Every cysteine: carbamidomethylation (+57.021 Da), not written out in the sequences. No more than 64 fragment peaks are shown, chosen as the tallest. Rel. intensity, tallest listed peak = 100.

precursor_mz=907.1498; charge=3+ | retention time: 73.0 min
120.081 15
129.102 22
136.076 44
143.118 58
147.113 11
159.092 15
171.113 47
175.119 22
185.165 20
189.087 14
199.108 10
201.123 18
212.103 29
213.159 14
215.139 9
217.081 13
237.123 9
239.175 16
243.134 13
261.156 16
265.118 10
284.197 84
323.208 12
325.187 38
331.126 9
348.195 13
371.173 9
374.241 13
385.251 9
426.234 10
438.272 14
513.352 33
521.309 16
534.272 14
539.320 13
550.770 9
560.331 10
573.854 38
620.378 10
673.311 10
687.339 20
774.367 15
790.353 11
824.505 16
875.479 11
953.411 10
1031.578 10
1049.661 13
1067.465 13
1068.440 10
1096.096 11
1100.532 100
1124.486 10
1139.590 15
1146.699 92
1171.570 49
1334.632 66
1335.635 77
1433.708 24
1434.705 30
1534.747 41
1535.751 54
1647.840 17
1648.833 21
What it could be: {"GLLVTYTPNLLTVYAPTQSPHFMR": "90%"}
Calculated monoisotopic mass: 2718.4203 Da
What each peak is: 1100.532 y9, 284.197 b3, 1335.635 y11 iso1, 1334.632 y11, 143.118 a2, 1535.751 y13 iso1, 1171.570 y10, 171.113 b2, 136.076 Y immonium, 1534.747 y13, 325.187 internal PNL, 1434.705 y12 iso1, 212.103 internal PN, 1433.708 y12, 175.119 y1, 1648.833 y14 iso1, 185.165 internal LV-CO, 687.339 y5, 201.123 internal VT, 1647.840 y14, 774.367 y6, 120.081 F immonium, 438.272 internal PNLL, 213.159 internal LV, 539.320 internal PNLLT, 426.234 internal TPNL, 265.118 internal TY, 199.108 internal TP, 550.770 y9^2+, 237.123 internal TY-CO, 215.139 internal LT

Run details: Recorded for this sample: organism: Metallosphaera javensis; material: whole cells; treatment: none (host monoculture). Enzyme: trypsin. Data were collected with HCD fragmentation on Orbitrap Exploris 480.